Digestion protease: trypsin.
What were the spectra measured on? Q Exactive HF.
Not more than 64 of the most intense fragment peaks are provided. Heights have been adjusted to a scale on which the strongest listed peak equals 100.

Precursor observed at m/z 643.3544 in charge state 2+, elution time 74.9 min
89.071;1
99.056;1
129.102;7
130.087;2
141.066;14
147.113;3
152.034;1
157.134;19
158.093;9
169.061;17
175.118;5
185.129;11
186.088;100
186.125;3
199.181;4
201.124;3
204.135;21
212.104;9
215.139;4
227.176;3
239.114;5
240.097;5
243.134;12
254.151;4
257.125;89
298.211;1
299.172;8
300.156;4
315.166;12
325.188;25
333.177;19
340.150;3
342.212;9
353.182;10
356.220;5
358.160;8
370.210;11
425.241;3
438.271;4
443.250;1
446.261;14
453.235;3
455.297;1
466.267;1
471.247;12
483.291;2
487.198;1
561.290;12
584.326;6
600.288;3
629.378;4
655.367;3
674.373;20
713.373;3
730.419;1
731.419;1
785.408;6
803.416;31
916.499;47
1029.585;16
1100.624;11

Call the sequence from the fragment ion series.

The precursor, m/z 643.3544 with charge state 2+, has neutral mass 1284.694 Da.

y ions, from the C-terminus, starting at water plus a proton (19.018):
y1 147.113: +128.095 = K
y2 204.135: +57.022 = G
y3 333.177: +129.042 = E
y4 446.261: +113.084 = L/I
y5 561.290: +115.029 = D
y6 674.373: +113.083 = L/I
y7 803.416: +129.043 = E
y8 916.499: +113.083 = L/I
y9 1029.585: +113.086 = L/I
y10 1100.624: +71.039 = A
Between the last y ion and the whole peptide (MH+): 185.08 = maybe A + N, or G + Q; order not shown

b-ion series, N-terminus onward, starting at 1.007 (a proton):
b2 186.088: +185.081 = maybe A + N, or G + Q; order not shown
b3 257.125: +71.037 = A
b4 370.210: +113.085 = L/I
b5 483.291: +113.081 = L/I

Result: [gap 185.081]ALLELDLEGK, incomplete where a mass is shown. L = Leu or Ile.

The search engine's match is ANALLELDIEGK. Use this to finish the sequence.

185.081 Da is AN, whose residues add up to 185.080.
Its calculated mass is 1284.693 Da, and the precursor gives 1284.694.

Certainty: confident, 99%
Peak annotations: {"y1-H2O": 129.10, "y1-NH3": 130.09, "y1": 147.11, "internal AL-CO": 157.13, "a2": 158.09, "b2-NH3": 169.06, "internal AL": 185.13, "b2": 186.09, "y2-H2O": 186.13, "internal LL-CO": 199.18, "y2": 204.14, "internal LE-CO": 215.14, "internal LL": 227.18, "b3-H2O": 239.11, "b3-NH3": 240.10, "internal LE": 243.13, "b3": 257.13, "internal ALL": 298.21, "internal NAL": 299.17, "internal IEG": 300.16, "y3-H2O": 315.17, "y3": 333.18, "internal ELD-H2O": 340.15, "a4": 342.21, "b4-NH3": 353.18, "internal LLE": 356.22, "internal ELD": 358.16, "b4": 370.21, "y4": 446.26, "a5": 455.30, "b5-NH3": 466.27, "internal LELD": 471.25, "b5": 483.29, "y5": 561.29, "y6": 674.37, "y7-H2O": 785.41, "y7": 803.42, "y8": 916.50, "y9": 1029.59, "y10": 1100.62}